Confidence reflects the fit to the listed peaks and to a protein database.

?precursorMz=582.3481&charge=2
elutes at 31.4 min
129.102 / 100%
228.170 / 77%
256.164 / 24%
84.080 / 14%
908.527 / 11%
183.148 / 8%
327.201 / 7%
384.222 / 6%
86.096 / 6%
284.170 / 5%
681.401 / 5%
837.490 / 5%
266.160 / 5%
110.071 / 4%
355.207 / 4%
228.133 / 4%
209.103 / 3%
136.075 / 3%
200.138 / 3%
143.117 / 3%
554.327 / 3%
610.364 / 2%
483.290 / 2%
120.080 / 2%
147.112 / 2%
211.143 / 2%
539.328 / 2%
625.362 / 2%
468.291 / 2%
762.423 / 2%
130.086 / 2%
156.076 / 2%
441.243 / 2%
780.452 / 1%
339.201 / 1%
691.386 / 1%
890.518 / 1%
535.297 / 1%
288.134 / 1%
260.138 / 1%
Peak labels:
* 84.080 = immonium K-NH3
* 86.096 = immonium L/I
* 110.071 = immonium H
* 129.102 = a(1)
* 130.086 = y(1)-NH3
* 147.112 = y(1)
* 209.103 = internal AH
* 228.133 = internal VAG
* 228.170 = a(2)
* 256.164 = b(2)
* 266.160 = y(2)-H2O
* 284.170 = y(2)
* 327.201 = b(3)
* 355.207 = y(3)
* 384.222 = b(4)
* 468.291 = y(4)
* 483.290 = b(5)
* 539.328 = y(5)
* 554.327 = b(6)
* 610.364 = y(6)
* 625.362 = b(7)
* 681.401 = y(7)
* 837.490 = y(9)
* 908.527 = y(10)
Interpretation: [+57.0215]-VVAGVAAALAHK (prob. 0.75)
Observed mass: 1162.682 Da

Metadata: Recorded for this sample: genotype: wild type. For digestion, trypsin was used. Fragmentation used: HCD.